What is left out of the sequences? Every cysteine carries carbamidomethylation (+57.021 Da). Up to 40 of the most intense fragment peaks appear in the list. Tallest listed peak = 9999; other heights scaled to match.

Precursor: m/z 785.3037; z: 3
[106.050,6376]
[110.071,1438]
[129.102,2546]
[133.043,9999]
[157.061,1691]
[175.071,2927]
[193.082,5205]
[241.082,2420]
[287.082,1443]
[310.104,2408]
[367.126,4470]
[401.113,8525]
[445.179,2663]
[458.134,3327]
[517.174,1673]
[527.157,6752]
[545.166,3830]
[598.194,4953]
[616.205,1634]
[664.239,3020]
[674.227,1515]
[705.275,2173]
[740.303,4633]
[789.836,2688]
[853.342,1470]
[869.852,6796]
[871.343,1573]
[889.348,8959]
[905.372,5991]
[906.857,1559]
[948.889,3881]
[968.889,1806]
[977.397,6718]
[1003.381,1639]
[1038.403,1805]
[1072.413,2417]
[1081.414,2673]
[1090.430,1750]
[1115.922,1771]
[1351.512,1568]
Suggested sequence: [-17.0265]-QECGSACVKTCSNPQHSCSSS (confidence 99%)
Modifications: cyclisation to pyroglutamate on the N-terminus
Chemical formula: C88H140N30O38S4
Matched intensity: 85%
Neutral mass: 2352.889 Da
Annotation:
[106.050,6376] y1
[110.071,1438] Imm-H
[129.102,2546] n/a
[133.043,9999] Imm-C(cam)
[157.061,1691] n/a
[175.071,2927] y2-H2O
[193.082,5205] y2
[241.082,2420] b2
[287.082,1443] n/a
[310.104,2408] n/a
[367.126,4470] n/a
[401.113,8525] b3
[445.179,2663] y8++
[458.134,3327] b4
[517.174,1673] a5
[527.157,6752] b5-H2O
[545.166,3830] b5
[598.194,4953] b6-H2O
[616.205,1634] b6
[664.239,3020] y6
[674.227,1515] n/a
[705.275,2173] y19+++
[740.303,4633] y13++
[789.836,2688] y14++
[853.342,1470] n/a
[869.852,6796] y15++
[871.343,1573] y8-H2O
[889.348,8959] y8
[905.372,5991] y16++
[906.857,1559] n/a
[948.889,3881] y17++
[968.889,1806] y18-NH3++
[977.397,6718] y18++
[1003.381,1639] n/a
[1038.403,1805] n/a
[1072.413,2417] y10-H2O
[1081.414,2673] b19++
[1090.430,1750] y10
[1115.922,1771] b20-H2O++
[1351.512,1568] b12

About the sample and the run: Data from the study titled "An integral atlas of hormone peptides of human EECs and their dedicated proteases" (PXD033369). Sampled organism(s): Homo sapiens. Sample details: genotype: wild type. No digest: the peptides were measured without adding a protease. Source instrument: Orbitrap Exploris 480.